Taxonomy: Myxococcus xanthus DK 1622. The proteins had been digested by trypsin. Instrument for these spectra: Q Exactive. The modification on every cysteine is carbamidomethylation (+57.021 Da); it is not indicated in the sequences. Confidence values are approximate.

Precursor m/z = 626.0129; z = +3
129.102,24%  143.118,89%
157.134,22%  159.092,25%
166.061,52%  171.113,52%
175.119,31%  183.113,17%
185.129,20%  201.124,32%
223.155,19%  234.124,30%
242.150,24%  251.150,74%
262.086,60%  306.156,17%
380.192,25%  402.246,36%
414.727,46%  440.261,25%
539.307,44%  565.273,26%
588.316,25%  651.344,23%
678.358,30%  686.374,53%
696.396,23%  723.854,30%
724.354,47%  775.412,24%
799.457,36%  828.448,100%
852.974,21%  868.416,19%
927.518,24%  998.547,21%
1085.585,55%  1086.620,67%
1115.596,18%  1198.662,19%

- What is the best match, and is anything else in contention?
  IHEGGALLSAQLFHGGLR
Conf.: confident, 99%

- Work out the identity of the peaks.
  175.119 (y1); 223.155 (a2); 242.150 (int(GAL)); 251.150 (b2); 380.192 (b3); 402.246 (y4); 539.307 (y5); 565.273 (b6); 588.316 (y17 3+); 678.358 (b7); 686.374 (y6); 799.457 (y7); 927.518 (y8); 998.547 (y9); 1085.585 (y10); 1198.662 (y11)